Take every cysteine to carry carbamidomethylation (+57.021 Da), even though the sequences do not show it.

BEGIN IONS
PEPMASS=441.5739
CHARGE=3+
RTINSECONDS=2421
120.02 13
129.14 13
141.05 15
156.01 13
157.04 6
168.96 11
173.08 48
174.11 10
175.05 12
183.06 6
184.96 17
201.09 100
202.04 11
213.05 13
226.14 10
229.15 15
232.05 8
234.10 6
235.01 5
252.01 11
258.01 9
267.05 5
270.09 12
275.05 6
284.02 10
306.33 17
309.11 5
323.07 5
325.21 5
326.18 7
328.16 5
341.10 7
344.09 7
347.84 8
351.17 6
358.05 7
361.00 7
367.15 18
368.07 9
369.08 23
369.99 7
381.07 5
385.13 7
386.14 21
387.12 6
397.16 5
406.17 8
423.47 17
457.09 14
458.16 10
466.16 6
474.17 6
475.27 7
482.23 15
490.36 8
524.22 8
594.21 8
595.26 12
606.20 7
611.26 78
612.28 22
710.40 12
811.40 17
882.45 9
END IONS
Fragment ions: y(1) at 175.05; y(3) at 386.14; y(5) at 611.26; y(5)^2 at 306.33; y(6) at 710.40; y(7) at 811.40; y(7)^2 at 406.17; y(8) at 882.45; y(9)^2 at 490.36; b(2) at 229.15; b(3) at 344.09; y(3)-NH3 at 369.08; a(2) at 201.09; y(11)-H2O^2 or b(6)-H2O at 595.26; y(3)-NH3 isotope at 369.99; y(3) isotope at 387.12; y(5) isotope at 612.28
Best candidate: DIDPATVPKPNR
Estimated confidence: 0.99
Also possible: none in contention
PTMs: none
Monoisotopic mass: 1321.6990 Da
Mass error: +0.6 ppm
Explained intensity: 45%
Bonds covered: 8 of 11
Cleavage: one end was not made by the enzyme
Order not fixed by the main ion series: D1-I2, P8-K9, P10-N11

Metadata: Sample species: Arabidopsis thaliana. GFP-Trap immunoprecipitation of SPT–sYFP from inflorescence buds, SDS-PAGE, in-gel trypsin digestion; nanoLC-MS/MS on C18 (HSS T3) with Orbitrap Eclipse/Fusion, positive mode, DDA with HCD MS2 in ion trap. Experimental condition: material: inflorescence. The digestion used trypsin. The experiment used HCD for fragmentation. Expect fragment mass errors of up to 0.5 m/z.